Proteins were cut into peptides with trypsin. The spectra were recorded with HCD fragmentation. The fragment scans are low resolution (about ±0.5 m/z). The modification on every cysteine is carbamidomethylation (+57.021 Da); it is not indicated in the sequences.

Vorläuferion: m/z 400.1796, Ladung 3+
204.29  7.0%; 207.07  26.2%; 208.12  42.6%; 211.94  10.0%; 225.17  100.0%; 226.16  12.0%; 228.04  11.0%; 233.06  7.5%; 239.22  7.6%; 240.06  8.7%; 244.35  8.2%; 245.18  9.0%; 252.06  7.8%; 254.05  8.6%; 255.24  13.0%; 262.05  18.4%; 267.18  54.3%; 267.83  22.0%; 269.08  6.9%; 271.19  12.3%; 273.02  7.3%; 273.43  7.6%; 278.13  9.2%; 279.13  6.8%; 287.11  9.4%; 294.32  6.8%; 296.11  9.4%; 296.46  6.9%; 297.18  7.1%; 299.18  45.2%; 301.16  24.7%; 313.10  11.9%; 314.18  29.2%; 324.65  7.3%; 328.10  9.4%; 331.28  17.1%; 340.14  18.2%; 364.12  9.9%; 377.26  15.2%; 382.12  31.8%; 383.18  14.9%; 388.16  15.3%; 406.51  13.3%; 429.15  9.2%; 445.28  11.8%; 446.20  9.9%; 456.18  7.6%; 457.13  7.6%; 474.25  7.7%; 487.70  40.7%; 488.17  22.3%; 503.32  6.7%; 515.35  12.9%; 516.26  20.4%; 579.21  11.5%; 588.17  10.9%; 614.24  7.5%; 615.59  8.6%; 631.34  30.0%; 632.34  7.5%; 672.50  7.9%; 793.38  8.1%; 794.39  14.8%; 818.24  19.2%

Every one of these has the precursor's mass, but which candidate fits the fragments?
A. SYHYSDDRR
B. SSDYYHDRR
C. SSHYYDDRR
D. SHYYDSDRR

Answer: D

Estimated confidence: 99%
Annotation:
m/z 207.07: b2-H2O
m/z 225.17: b2
m/z 267.18: y4++
m/z 331.28: y2
m/z 377.26: b6++
m/z 388.16: b3
m/z 406.51: y6++
m/z 487.70: y7++